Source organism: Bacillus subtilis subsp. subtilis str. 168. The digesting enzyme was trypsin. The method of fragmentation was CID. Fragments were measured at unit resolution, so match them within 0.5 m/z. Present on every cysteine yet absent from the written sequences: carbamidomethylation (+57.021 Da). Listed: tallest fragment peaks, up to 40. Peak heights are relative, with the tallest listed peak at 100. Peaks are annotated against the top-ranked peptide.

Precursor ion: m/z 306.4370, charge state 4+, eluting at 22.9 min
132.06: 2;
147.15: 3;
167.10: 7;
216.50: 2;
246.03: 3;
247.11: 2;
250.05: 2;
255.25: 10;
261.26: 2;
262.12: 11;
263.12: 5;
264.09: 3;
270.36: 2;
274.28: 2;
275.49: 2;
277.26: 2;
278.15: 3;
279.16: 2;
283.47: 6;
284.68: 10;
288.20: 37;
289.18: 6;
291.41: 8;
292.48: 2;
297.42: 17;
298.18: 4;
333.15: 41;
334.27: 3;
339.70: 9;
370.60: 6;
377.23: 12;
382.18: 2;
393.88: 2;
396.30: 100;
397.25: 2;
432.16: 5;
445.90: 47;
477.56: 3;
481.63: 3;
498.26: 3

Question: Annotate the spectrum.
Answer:
y1	147.15
y2	262.12
y3	333.15
y4	432.16
b6++	339.70
b7++	396.30
b8++	445.90

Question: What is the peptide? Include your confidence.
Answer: IRASHILVADK
Confidence: very high, 99%

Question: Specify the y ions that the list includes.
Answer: y1, y2, y3 and y4.